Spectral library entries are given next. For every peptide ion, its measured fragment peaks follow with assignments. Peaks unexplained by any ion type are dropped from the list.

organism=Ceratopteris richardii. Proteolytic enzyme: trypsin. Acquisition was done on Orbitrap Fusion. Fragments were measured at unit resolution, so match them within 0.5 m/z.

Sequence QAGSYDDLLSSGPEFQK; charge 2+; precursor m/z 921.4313
(553.29,245) y10++
(705.30,448) y6
(720.15,218) b7-NH3
(737.41,467) b7
(792.34,819) y7
(821.92,397) y15++
(833.27,430) b8-NH3
(850.18,294) b8
(879.38,1000) y8
(912.12,658) parent-H2O++
(945.38,194) b9-H2O
(946.35,215) b9-NH3
(992.45,748) y9
(1105.69,220) y10
(1642.60,434) y15
(1643.67,195) y15 isotope
(1695.79,241) b16 or y16-H2O
Assignment confidence: near certain, 98%

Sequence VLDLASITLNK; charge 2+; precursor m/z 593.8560
(328.03,278) b3
(441.12,399) b4
(475.21,516) y4
(512.21,733) b5
(570.24,224) y5-H2O
(571.24,381) y5-NH3 or a6
(588.13,292) y5
(675.32,960) y6
(676.24,325) y6 isotope
(746.29,932) y7
(859.42,248) y8
(974.30,1000) y9
(975.38,478) y9 isotope
Assignment confidence: near certain, 99%

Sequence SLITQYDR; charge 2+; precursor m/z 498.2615
(157.10,42) y1-H2O
(173.04,58) a2
(201.18,185) b2
(290.04,92) y2
(314.22,180) b3
(489.39,1000) parent-H2O++
(525.24,43) b5-H2O
(543.28,51) b5
(581.22,147) y4
(582.26,50) y4 isotope
(682.32,878) y5
(683.22,268) y5 isotope
(795.34,486) y6
(796.32,192) y6 isotope
Assignment confidence: near certain, 98%

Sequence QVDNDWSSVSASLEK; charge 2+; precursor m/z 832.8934
(554.15,54) b5-H2O
(554.99,77) b5-NH3
(556.13,34) b5-NH3 isotope
(634.15,196) y6
(635.09,78) y6 isotope
(733.18,33) y7
(802.31,37) y8-H2O
(820.42,167) y8
(821.30,84) y8 isotope
(823.45,1000) parent-H2O++
(907.27,185) y9
(908.24,92) y9 isotope
(932.14,33) b8
(1208.42,48) y11
(1437.48,72) y13
(1438.37,31) y13 isotope
Assignment confidence: near certain, 99%

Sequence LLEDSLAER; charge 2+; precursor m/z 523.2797
(199.24,69) a2
(227.19,64) b2
(356.11,29) b3
(375.24,43) y3
(466.68,36) y8++
(488.43,28) y4
(514.40,1000) parent-H2O++
(575.29,42) y5
(690.40,81) y6
(691.31,42) y6 isotope
(819.38,409) y7
(820.32,115) y7 isotope
Assignment confidence: near certain, 99%

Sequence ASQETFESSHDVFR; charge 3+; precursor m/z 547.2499
(287.02,41) b3
(416.31,101) b4
(421.22,49) y3
(424.08,90) y7++
(488.86,809) y8++
(494.58,868) y12+++
(517.37,155) b5
(523.84,342) y13+++
(562.34,211) y9++
(612.91,599) y10++
(668.42,152) y11-H2O++
(677.43,918) y11++
(741.38,1000) y12++
(785.16,86) y13++
(976.52,49) y8
Assignment confidence: near certain, 99%